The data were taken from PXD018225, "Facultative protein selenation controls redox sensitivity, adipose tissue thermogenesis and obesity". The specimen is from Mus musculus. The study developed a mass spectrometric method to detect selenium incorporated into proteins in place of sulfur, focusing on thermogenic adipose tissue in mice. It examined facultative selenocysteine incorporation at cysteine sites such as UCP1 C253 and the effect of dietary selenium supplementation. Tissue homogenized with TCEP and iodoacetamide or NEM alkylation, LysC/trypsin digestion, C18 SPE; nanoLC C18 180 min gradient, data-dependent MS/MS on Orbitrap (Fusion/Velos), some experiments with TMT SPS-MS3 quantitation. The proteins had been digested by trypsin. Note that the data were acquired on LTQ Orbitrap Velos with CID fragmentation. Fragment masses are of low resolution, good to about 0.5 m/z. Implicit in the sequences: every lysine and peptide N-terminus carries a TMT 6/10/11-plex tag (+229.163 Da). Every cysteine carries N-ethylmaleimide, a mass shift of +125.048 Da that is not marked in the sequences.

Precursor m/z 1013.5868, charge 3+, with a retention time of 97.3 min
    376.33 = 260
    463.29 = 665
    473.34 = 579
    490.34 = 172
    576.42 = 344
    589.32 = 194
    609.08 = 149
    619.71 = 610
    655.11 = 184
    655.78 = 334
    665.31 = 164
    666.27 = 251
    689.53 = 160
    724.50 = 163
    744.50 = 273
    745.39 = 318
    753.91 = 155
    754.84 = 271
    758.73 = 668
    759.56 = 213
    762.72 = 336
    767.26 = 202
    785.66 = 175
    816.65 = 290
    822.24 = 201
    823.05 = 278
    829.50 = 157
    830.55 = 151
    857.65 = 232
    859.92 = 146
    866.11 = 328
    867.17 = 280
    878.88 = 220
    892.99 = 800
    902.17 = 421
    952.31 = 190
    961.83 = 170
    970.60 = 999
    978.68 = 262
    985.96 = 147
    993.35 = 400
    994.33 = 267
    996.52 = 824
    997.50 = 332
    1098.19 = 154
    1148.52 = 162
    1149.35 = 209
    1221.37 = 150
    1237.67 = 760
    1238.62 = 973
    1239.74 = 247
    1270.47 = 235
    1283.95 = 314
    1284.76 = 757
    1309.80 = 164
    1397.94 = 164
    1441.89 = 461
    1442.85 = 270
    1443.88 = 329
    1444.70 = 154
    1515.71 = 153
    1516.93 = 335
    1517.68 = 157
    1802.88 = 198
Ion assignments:
y1: 376.33
y2: 473.34
b8^2: 609.08
y6^2: 619.71
y7^2: 655.11
b9^2: 665.31
b4: 744.50
b11^2: 758.73
y9^2: 762.72
a5: 829.50
b13^2: 866.11
b6: 970.60
y13^2: 985.96
y16^2: 1148.52
y6: 1237.67
b18^2: 1283.95
b11: 1515.71
Best candidate: ERNDLIVFLADQSAPYFKPK [confident]
Formula: C133[13C]12H227N30[15N]3O37
Precursor mass error: +5.8 ppm
Explained intensity: 31%
Cleavages seen: 10 of 19
Source protein: T-cell immunomodulatory protein (Itfg1, Q99KW9)
Position in protein: 68-87
Neutral mass: 3037.739 Da